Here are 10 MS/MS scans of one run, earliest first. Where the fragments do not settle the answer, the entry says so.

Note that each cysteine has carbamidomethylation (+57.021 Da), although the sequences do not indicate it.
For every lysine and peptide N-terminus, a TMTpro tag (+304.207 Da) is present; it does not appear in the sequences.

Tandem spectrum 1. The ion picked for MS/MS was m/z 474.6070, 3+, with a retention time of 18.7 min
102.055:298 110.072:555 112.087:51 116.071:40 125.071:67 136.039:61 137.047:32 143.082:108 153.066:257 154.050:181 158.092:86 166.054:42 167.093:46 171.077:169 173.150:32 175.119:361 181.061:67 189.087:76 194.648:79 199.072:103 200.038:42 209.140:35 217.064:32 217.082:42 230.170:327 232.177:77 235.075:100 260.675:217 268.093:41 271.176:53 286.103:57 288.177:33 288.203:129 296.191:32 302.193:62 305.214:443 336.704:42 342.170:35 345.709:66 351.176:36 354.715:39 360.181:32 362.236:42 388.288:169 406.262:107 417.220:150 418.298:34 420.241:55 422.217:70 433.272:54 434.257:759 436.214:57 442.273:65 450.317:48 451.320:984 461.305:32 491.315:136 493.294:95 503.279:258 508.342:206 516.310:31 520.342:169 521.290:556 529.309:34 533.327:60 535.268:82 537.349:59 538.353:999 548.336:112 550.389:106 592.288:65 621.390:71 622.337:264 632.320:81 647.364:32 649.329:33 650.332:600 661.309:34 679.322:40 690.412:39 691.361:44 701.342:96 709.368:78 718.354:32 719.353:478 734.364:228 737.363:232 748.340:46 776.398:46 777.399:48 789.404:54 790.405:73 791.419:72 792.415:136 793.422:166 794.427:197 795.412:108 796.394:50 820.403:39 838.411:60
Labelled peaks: 451.32 (y1) | 550.39 (y2) | 433.27 (b1) | 734.36 (b4) | 436.21 (b5^2) | 102.06 (imm(E)) | 110.07 (imm(H)) | 305.21 (cleaved tag)
Sequence: QEGDHVK via the M+1 peak
Posterior probability: 35%

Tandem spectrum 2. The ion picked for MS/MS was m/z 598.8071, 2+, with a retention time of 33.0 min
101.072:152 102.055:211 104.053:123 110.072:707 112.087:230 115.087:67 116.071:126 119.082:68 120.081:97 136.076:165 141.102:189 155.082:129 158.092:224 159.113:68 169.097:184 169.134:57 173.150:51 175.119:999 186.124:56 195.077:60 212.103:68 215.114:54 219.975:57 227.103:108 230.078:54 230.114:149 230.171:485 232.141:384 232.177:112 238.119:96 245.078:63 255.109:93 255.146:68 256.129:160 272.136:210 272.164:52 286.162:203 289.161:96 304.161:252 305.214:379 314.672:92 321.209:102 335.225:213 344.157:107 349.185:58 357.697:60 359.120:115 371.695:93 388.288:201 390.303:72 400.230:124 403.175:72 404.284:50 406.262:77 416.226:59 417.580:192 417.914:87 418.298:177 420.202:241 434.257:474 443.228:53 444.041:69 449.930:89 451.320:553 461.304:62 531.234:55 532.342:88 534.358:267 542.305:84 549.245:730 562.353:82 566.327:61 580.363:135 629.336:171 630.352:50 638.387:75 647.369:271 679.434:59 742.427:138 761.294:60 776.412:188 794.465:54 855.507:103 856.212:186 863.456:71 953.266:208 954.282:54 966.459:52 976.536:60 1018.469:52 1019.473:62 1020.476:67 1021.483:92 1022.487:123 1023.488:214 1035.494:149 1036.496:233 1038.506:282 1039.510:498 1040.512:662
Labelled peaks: 175.12 (y1) | 289.16 (y2) | 420.20 (y3) | 549.25 (y4) | 418.30 (b1) | 532.34 (b2) | 647.37 (b3) | 776.41 (b4) | 158.09 (y1-NH3) | 272.14 (y2-NH3) | 403.18 (y3-NH3) | 531.23 (y4-H2O) | 761.29 (y6-NH3) | 390.30 (a1) | 359.12 (int. NDE) | 102.06 (imm(E)) | 104.05 (imm(M)) | 112.09 (imm(R-NH3)) | 305.21 (cleaved tag)
Sequence: LNDEMNR via the M+1 peak
Posterior probability: 99%
Calculated monoisotopic mass: 1194.5988 Da | Order taken from the database: none

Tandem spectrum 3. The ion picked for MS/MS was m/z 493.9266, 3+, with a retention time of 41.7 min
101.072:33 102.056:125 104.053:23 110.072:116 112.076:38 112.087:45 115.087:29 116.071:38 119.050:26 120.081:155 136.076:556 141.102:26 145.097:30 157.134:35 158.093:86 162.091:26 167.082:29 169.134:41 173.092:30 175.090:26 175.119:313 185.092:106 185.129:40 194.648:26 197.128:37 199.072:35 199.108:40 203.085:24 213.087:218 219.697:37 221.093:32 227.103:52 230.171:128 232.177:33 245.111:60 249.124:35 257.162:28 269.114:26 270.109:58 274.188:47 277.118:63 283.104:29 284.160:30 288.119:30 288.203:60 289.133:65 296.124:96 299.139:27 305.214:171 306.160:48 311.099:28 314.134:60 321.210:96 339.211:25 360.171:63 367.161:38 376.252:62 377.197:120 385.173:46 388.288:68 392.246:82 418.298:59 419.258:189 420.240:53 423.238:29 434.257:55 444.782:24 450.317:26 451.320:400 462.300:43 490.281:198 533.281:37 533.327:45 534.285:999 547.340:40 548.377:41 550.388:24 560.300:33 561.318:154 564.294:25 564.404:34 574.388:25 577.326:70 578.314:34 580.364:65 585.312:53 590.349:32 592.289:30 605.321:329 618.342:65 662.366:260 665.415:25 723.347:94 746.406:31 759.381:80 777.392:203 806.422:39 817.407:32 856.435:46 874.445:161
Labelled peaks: 175.12 (y1) | 306.16 (y2) | 377.20 (y3) | 490.28 (y4) | 561.32 (y5) | 662.37 (y6) | 777.39 (y7) | 874.45 (y8) | 419.26 (b1) | 534.29 (b2) | 605.32 (b3) | 817.41 (b5) | 158.09 (y1-NH3) | 289.13 (y2-NH3) | 360.17 (y3-NH3) | 759.38 (y7-H2O) | 856.44 (y8-H2O) | 577.33 (a3) | 145.10 (int. TA-CO) | 157.13 (int. AI-CO) | 173.09 (int. TA) | 175.09 (int. AM-CO) | 185.09 (int. PD-CO) | 185.13 (int. AI) | 203.09 (int. AM) | 213.09 (int. PD) | 270.11 (int. DTA-H2O) | 288.12 (int. DTA) | 296.12 (int. PDT-H2O) | 314.13 (int. PDT) | 385.17 (int. APDT) | 104.05 (imm(M)) | 112.09 (imm(R-NH3)) | 305.21 (cleaved tag)
Sequence: NDAPDTAIAMR via the M+1 peak
Posterior probability: 99%
Calculated monoisotopic mass: 1477.7520 Da | Order taken from the database: none

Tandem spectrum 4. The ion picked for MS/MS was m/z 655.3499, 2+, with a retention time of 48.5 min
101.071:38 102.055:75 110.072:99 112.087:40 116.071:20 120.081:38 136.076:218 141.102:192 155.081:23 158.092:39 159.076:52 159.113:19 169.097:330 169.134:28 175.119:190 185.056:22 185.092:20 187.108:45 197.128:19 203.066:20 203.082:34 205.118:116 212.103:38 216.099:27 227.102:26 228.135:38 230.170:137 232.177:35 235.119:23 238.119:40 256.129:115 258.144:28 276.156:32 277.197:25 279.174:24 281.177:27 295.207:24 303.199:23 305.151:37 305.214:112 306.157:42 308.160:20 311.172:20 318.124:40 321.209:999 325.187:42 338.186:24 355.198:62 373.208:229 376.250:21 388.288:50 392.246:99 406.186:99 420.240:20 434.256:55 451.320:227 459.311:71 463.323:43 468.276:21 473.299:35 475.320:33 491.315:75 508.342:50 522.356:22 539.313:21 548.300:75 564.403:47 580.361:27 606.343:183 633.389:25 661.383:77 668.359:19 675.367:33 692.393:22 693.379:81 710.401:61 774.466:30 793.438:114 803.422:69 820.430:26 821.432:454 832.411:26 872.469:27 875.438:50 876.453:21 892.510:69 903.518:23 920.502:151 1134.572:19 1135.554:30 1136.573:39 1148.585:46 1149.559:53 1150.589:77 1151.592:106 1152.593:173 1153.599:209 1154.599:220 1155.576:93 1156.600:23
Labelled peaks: 175.12 (y1) | 406.19 (y3) | 875.44 (y7) | 434.26 (b1) | 548.30 (b2) | 661.38 (b3) | 774.47 (b4) | 903.52 (b5) | 1134.57 (b7) | 158.09 (y1-NH3) | 318.12 (y2-NH3) | 633.39 (a3) | 102.06 (imm(E)) | 112.09 (imm(R-NH3)) | 305.21 (cleaved tag)
Sequence: ENILEACR via the M+1 peak
Posterior probability: 50%

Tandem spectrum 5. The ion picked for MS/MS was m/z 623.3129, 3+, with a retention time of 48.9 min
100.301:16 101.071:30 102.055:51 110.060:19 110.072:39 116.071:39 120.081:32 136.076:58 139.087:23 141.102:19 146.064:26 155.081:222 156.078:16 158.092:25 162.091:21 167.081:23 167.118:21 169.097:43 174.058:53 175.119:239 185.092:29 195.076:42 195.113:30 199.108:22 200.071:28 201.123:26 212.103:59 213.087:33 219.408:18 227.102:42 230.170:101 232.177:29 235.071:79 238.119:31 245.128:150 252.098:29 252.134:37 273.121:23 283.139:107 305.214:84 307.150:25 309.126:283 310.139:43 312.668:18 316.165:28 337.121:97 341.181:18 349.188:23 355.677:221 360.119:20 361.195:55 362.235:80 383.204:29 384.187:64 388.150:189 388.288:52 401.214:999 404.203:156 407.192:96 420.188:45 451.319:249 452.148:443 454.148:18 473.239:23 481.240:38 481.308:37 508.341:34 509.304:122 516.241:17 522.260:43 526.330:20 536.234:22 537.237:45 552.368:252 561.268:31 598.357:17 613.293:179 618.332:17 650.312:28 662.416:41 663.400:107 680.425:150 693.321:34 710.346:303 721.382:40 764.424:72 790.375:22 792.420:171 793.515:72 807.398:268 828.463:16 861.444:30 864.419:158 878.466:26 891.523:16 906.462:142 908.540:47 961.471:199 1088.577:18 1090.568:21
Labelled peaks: 175.12 (y1) | 401.21 (y3) | 516.24 (y4) | 613.29 (y5) | 307.15 (y5^2) | 710.35 (y6) | 355.68 (y6^2) | 807.40 (y7) | 404.20 (y7^2) | 864.42 (y8) | 961.47 (y9) | 481.24 (y9^2) | 362.24 (b1) | 509.30 (b2) | 721.38 (b4) | 792.42 (b5) | 906.46 (b6) | 158.09 (y1-NH3) | 383.20 (y3-H2O) | 384.19 (y3-NH3) | 693.32 (y6-NH3) | 790.38 (y7-NH3) | 481.31 (a2) | 764.42 (a5) | 878.47 (a6) | 141.10 (int. PA-CO) | 155.08 (int. PG) | 167.12 (int. PP-CO) | 169.10 (int. PA) | 185.09 (int. DP-CO) | 195.11 (int. PP) | 199.11 (int. PE-CO) | 212.10 (int. NP) | 213.09 (int. DP) | 227.10 (int. PE) | 252.13 (int. PGP) | 283.14 (int. PAN) | 310.14 (int. PPD) | 349.19 (int. PGPP) | 407.19 (int. PPPD) | 536.23 (int. PPDPE) | 561.27 (int. PGPPPD) | 102.06 (imm(E)) | 120.08 (imm(F)) | 305.21 (cleaved tag) | 537.24 (int. PPDPE 13C)
Sequence: GFDPANPGPPPDPER via the M+1 peak
Posterior probability: 98%
Calculated monoisotopic mass: 1865.9233 Da | Order taken from the database: D3-P4, P13-E14

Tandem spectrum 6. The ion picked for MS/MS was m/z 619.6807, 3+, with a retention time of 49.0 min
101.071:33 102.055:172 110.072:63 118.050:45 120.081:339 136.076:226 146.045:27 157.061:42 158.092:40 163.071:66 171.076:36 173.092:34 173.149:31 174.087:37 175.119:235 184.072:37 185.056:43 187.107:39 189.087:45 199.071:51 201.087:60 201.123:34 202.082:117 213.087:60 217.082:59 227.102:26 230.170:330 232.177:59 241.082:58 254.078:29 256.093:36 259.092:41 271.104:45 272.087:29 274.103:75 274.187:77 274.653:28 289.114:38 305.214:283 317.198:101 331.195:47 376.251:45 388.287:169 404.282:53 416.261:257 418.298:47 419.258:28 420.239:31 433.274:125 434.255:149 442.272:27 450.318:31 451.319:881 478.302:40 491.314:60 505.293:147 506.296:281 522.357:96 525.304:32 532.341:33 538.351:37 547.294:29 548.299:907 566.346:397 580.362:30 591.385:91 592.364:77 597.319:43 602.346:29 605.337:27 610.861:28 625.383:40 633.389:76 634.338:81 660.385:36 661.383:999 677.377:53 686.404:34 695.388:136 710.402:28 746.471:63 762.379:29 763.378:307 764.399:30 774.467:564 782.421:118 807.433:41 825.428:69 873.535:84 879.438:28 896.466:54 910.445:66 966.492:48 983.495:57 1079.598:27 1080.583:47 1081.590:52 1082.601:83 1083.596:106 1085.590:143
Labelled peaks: 451.32 (y1) | 566.35 (y2) | 695.39 (y3) | 782.42 (y4) | 896.47 (y5) | 983.50 (y6) | 433.27 (b1) | 548.30 (b2) | 661.38 (b3) | 774.47 (b4) | 873.54 (b5) | 677.38 (y3-H2O) | 879.44 (y5-NH3) | 633.39 (a3) | 746.47 (a4) | 174.09 (int. SN-CO) | 184.07 (int. SN-H2O) | 187.11 (int. VS) | 189.09 (int. SE-CO) | 199.07 (int. SE-H2O) | 202.08 (int. SN) | 217.08 (int. SE) | 271.10 (int. SNS-H2O) | 289.11 (int. SNS) | 101.07 (imm(Q)) | 102.06 (imm(E)) | 305.21 (cleaved tag)
Sequence: QDIIVSNSEDK via the M+1 peak
Posterior probability: 99%
Calculated monoisotopic mass: 1855.0184 Da | Order taken from the database: none

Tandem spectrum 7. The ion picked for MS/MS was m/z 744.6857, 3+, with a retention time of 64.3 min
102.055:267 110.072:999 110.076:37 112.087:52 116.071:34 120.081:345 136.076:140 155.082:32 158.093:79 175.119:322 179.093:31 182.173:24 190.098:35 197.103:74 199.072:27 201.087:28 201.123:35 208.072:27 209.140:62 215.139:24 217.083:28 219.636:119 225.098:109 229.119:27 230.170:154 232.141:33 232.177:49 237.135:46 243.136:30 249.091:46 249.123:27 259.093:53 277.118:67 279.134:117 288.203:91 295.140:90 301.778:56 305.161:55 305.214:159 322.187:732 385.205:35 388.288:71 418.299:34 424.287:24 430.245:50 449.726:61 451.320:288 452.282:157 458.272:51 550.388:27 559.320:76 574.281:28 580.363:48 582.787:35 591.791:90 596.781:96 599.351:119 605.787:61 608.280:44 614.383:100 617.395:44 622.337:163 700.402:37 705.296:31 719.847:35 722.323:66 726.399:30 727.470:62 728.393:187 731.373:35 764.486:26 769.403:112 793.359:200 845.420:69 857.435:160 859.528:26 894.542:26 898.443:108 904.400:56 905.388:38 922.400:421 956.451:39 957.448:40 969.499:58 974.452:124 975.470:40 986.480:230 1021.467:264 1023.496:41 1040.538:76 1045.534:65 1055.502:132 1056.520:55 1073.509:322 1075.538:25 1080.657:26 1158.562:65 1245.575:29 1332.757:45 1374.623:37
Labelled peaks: 175.12 (y1) | 322.19 (y2) | 608.28 (y5) | 722.32 (y6) | 793.36 (y7) | 922.40 (y8) | 1021.47 (y9) | 452.28 (b1) | 599.35 (b2) | 728.39 (b3) | 857.44 (b4) | 986.48 (b5) | 1073.51 (b6) | 605.79 (b7^2) | 719.85 (b9^2) | 158.09 (y1-NH3) | 305.16 (y2-NH3) | 705.30 (y6-NH3) | 904.40 (y8-H2O) | 1055.50 (b6-H2O) | 596.78 (b7-H2O^2) | 424.29 (a1) | 700.40 (a3) | 197.10 (int. SH-CO) | 199.07 (int. ES-H2O) | 201.09 (int. EA) | 201.12 (int. VE-CO) | 209.14 (int. HV-CO) | 217.08 (int. ES) | 225.10 (int. SH) | 229.12 (int. VE) | 237.14 (int. HV) | 249.12 (int. FE-CO) | 259.09 (int. EE) | 277.12 (int. FE) | 102.06 (imm(E)) | 110.07 (imm(H)) | 112.09 (imm(R-NH3)) | 120.08 (imm(F)) | 305.21 (cleaved tag)
Sequence: FFEEESHVEANGNDFR via the M+1 peak
Posterior probability: 99%
Calculated monoisotopic mass: 2230.0252 Da | Order taken from the database: G12-D14

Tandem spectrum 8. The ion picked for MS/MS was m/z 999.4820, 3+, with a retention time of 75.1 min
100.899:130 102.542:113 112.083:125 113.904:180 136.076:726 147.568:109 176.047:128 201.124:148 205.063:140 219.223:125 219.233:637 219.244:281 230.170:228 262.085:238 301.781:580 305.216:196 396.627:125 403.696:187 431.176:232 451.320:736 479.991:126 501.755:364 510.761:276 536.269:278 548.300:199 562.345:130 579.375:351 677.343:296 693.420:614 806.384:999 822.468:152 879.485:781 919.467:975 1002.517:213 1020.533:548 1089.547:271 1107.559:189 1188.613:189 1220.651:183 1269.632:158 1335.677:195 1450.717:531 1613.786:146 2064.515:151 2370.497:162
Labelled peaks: 451.32 (y1) | 579.38 (y2) | 693.42 (y3) | 822.47 (y4) | 879.49 (y5) | 548.30 (b2) | 677.34 (b3) | 806.38 (b4) | 919.47 (b5) | 1020.53 (b6) | 1107.56 (b7) | 1220.65 (b8) | 1335.68 (b9) | 562.35 (y2-NH3) | 1002.52 (b6-H2O) | 1089.55 (b7-H2O) | 201.12 (int. SL) | 205.06 (int. M[Oxidation]G) | 262.09 (int. NM[Oxidation]) | 431.18 (int. SLDD) | 136.08 (imm(Y)) | 305.22 (cleaved tag)
Sequence: NEEELTSLDDYIENM[Oxidation]GENQK via the M+1 peak
Posterior probability: 90%
Not ruled out: NEEELTSLDDYIEN[Deamidated]M[Oxidation]GENQK [5%]
The 1 Da shift has two readings: isotope or deamidation.
Calculated monoisotopic mass: 2994.4261 Da | Order taken from the database: N1-E2, D10-M15

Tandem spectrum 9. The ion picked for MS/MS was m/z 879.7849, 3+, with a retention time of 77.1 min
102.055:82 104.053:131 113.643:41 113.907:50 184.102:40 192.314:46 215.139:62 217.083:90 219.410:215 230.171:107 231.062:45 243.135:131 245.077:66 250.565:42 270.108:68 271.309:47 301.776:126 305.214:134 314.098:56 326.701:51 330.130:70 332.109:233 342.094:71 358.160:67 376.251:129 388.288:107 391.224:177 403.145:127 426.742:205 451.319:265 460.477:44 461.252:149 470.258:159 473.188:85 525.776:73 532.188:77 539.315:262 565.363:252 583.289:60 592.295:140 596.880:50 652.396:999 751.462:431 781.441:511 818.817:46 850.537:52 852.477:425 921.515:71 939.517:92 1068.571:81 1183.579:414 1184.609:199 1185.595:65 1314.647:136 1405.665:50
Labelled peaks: 451.32 (y1) | 565.36 (y2) | 326.70 (y3^2) | 751.46 (y4) | 850.54 (y5) | 376.25 (b1) | 539.32 (b2) | 652.40 (b3) | 781.44 (b4) | 852.48 (b5) | 939.52 (b6) | 1183.58 (b8) | 215.14 (int. IE-CO) | 217.08 (int. SE) | 231.06 (int. DD) | 243.14 (int. IE) | 245.08 (int. ED) | 314.10 (int. SED-H2O) | 330.13 (int. DDV) | 332.11 (int. SED) | 358.16 (int. LED) | 403.15 (int. ASED) | 473.19 (int. LEDD) | 102.06 (imm(E)) | 104.05 (imm(M)) | 305.21 (cleaved tag)
Sequence: AYIEASEDMLEDDVVSNK via the M+1 peak
Posterior probability: 99%
Calculated monoisotopic mass: 2635.3184 Da | Order taken from the database: E7-D8, M9-D13

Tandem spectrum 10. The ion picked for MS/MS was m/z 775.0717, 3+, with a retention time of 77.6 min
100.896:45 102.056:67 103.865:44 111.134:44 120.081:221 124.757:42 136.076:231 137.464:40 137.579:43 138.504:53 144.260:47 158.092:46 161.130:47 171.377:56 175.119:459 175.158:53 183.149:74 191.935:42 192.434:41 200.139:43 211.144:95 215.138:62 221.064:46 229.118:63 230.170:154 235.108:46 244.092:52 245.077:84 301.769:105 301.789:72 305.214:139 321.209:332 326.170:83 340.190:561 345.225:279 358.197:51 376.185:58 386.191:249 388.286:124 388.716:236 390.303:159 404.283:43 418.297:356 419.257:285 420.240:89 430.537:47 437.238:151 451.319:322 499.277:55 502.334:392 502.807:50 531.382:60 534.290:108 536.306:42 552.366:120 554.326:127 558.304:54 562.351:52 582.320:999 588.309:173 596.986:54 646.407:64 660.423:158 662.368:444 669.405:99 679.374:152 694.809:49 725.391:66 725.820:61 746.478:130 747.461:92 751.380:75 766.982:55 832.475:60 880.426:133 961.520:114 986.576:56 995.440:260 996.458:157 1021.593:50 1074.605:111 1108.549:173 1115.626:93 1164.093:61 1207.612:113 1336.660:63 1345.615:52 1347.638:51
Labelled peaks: 175.12 (y1) | 345.23 (y3) | 588.31 (y6) | 751.38 (y7) | 376.19 (y7^2) | 880.43 (y8) | 995.44 (y9) | 1108.55 (y10) | 1207.61 (y11) | 1336.66 (y12) | 419.26 (b1) | 582.32 (b2) | 679.37 (b3) | 986.58 (b6) | 1115.63 (b7) | 158.09 (y1-NH3) | 554.33 (a2) | 244.09 (int. GAD) | 340.19 (int. PLE) | 437.24 (int. PPLE) | 534.29 (int. PPPLE) | 536.31 (int. PPLEV) | 102.06 (imm(E)) | 136.08 (imm(Y)) | 305.21 (cleaved tag)
Sequence: NYPPPLEVIDEYGADAVR via the M+1 peak
Posterior probability: 99%
Calculated monoisotopic mass: 2321.1864 Da | Order taken from the database: P4-L6, G13-D15, A16-V17

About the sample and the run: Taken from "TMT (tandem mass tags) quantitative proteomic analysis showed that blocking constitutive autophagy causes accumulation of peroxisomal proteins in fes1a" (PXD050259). organism=Arabidopsis thaliana. Nine-day-old seedlings were lysed in SDT buffer, digested with trypsin by FASP, and 100 µg peptides per sample were TMT-labelled. The pooled peptides were fractionated and analysed by LC-MS/MS on a Q Exactive HF. Sample details: material: seedlings; medium: MS solid medium. Protein digestion was performed with trypsin. The instrument was Q Exactive HF, and the fragmentation method was HCD.